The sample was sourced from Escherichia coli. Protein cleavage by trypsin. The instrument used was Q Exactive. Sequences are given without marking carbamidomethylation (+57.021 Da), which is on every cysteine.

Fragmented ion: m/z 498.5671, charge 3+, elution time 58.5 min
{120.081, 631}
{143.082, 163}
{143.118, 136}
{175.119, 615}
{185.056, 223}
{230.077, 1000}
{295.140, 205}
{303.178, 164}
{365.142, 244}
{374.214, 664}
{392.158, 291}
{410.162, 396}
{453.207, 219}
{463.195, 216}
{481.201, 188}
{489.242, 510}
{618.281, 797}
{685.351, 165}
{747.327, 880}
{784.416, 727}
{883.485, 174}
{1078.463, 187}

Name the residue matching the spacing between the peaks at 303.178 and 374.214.
The residue matching the gap of 71.036 is alanine (A), residue mass 71.037.

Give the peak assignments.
{"y1 +R": 175.119, "y2 +Q": 303.178, "y3 +A": 374.214, "y4 +D": 489.242, "y5 +E": 618.281, "y6 +E": 747.327, "b2 +DN": 230.077, "imm. F": 120.081}

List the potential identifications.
{"DNIFGSIEEDAQR": "99%"}

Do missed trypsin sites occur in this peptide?
None.

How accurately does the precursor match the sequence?
The calculated m/z comes out at 498.5671, for an error of 0.0 ppm.

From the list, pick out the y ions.
y1, y2, y3, y4, y5 and y6.

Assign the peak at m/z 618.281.
Peak m/z 618.281 -> y5: the last 5 residues (EDAQR), charge 1+.